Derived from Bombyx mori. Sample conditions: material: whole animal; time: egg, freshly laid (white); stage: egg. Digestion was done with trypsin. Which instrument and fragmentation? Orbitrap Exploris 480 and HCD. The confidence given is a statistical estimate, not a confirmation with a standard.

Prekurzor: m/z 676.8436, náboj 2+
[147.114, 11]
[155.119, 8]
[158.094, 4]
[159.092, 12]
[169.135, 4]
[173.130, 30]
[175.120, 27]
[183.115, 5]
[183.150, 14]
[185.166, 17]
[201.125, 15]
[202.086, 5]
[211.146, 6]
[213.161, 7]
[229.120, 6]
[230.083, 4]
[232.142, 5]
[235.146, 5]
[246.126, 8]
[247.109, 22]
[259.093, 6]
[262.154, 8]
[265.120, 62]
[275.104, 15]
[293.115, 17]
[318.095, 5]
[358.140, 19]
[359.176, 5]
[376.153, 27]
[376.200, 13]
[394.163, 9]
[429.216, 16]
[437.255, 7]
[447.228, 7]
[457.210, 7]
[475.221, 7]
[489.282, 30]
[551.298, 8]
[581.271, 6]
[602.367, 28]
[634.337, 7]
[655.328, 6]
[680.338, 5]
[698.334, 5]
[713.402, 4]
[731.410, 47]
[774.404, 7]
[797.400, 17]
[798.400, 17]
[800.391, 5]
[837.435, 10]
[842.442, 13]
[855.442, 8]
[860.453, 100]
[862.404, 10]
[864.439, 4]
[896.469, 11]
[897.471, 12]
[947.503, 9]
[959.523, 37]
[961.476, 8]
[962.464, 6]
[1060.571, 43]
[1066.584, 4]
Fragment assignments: y1+ = 175.120, y2+ = 262.154, y3+ = 376.200, y4+ = 489.282, y5+ = 602.367, y6+ = 731.410, y7+ = 860.453, y8+ = 959.523, y9+ = 1060.571, b2+ = 293.115, b3+ = 394.163, y1-NH3+ = 158.094, y6-H2O+ = 713.402, y7-H2O+ = 842.442, b2-H2O+ = 275.104, b3-H2O+ = 376.153, b4-H2O+ = 475.221, a2+ = 265.120, internal-TV-CO = 173.130, internal-TV-H2O = 183.115, internal-TV = 201.125, internal-VE = 229.120, internal-EE = 259.093
Best candidate: EYTVEEILNSR, near certain
Modifications: none; Molecular formula: C58H93N15O22; Precursor mass error: +7.9 ppm; Matched intensity: 61%; Bonds covered: 9 of 10; Precursor neutral mass: 1351.673 Da; Order not shown by the fragments: E1-Y2
Probable second peptide in the scan: IVSM(ox)HALSPIVYM(ox)NYVR [z=3] - b2+ = 213.161, y3+ = 437.255, b4+ = 447.228, y4+ = 551.298, b6+ = 655.328, y5+ = 698.334, b8+ = 855.442